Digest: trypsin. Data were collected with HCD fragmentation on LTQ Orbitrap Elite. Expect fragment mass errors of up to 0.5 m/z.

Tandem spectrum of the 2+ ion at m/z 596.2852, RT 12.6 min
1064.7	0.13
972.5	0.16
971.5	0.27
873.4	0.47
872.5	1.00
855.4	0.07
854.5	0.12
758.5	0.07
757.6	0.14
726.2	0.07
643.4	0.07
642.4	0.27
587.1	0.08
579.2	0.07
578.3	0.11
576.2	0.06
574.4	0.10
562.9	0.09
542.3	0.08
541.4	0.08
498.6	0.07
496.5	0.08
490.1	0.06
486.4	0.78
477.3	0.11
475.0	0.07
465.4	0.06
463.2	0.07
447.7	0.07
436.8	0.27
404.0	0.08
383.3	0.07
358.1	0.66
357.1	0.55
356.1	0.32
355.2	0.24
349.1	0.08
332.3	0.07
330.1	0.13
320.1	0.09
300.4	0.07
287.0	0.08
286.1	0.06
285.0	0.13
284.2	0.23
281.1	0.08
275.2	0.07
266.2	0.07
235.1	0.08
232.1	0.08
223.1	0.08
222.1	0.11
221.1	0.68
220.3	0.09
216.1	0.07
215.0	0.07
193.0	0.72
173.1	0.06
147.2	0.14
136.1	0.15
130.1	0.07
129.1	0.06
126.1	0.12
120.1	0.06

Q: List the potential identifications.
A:
  GYVDDTGTVHK (confident, 99%)

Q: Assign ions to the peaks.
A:
y1-H2O+ 129.1
y1-NH3+ 130.1
imm Y 136.1
y1+ 147.2
a2+ 193.0
b2+ 221.1
y2-H2O+ 266.2
y2+ 284.2
b3+ 320.1
y3+ 383.3
y8++ 436.8
y9-H2O++ 477.3
y9++ 486.4
y5+ 541.4
y6+ 642.4
y6+ 13C 643.4
y7+ 757.6
y7+ 13C 758.5
y8-H2O+ 854.5
y8+ 872.5
y8+ 13C 873.4
y9+ 971.5
y9+ 13C 972.5

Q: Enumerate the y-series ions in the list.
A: y1, y2, y3, y5, y6, y7, y8 and y9.

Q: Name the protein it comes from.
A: Secreted protein (Ccel_1503, B8I229, Ruminiclostridium cellulolyticum), residues 44 to 54.

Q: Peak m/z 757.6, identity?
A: The signal at m/z 757.6 corresponds to y7+, namely the last 7 residues (DTGTVHK), charge 1+.

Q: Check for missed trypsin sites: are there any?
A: None were missed.